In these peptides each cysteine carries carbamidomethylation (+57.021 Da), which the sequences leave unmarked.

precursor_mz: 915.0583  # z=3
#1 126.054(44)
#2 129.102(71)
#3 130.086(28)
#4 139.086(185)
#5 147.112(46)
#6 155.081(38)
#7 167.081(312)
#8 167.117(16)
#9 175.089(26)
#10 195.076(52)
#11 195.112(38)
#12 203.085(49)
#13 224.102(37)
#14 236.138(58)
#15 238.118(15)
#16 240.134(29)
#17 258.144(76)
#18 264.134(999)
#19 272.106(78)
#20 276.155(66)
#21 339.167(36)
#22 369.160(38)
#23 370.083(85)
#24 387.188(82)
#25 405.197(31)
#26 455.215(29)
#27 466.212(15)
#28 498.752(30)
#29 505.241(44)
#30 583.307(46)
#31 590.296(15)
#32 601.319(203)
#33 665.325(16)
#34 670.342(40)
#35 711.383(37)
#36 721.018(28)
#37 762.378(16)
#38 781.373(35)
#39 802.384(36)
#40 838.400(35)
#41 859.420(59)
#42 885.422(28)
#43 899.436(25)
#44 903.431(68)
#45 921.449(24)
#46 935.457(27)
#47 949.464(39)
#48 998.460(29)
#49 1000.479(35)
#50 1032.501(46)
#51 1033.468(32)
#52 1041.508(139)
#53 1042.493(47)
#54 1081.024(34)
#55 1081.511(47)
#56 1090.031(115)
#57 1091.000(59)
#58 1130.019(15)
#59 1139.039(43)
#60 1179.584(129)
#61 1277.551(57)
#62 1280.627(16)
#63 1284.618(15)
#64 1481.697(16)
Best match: MAS[+79.9663]PPPSGPPSAAHTPFHQS[+79.9663]PVEEK
Reliability: 0.99
PTMs: phosphorylation on S3 and phosphorylation on S20
Elemental formula: C114H173N31O42P2S
Matched intensity: 39%
Cleavages seen: 8 of 24
From protein: Microtubule-associated protein 1A (Map1a, Q9QYR6)
Species: Mus musculus
Precursor neutral mass: 2742.153 Da
Residues whose order the peaks leave open: M1-A2, P4-S7, G8-T15, P16-S20, P21-V22
Peak annotations: y1 at 147.112, y2 at 276.155, y3 at 405.197, y5 at 601.319, y10 at 1277.551, y18 2+ at 998.460, b2 at 203.085, b3 at 370.083, y1-H2O at 129.102, y1-NH3 at 130.086, y2-H2O at 258.144, y3-H2O at 387.188, y5-H2O at 583.307, y6-H3PO4 at 670.342, y8-H3PO4 at 935.457, y10-H3PO4 at 1179.584, y10-H3PO4 2+ at 590.296, y11-H3PO4 at 1280.627, y18-H3PO4 2+ at 949.464, y19-NH3 2+ at 1033.468, y20-H3PO4 2+ at 1041.508, y21-H3PO4 2+ at 1090.031, y21-H2O 2+ at 1130.019, b3-H3PO4 at 272.106, b4-H3PO4 at 369.160, b5-H3PO4 at 466.212, a2 at 175.089, int. PPSG at 339.167, int. PVEE at 455.215

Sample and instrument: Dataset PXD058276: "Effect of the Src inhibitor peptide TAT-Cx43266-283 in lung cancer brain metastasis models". The sample originates from Mus musculus. Sample conditions: extract: phosphopeptides (titanium dioxide enrichment). The digest was prepared with trypsin. Acquisition was done on Q Exactive.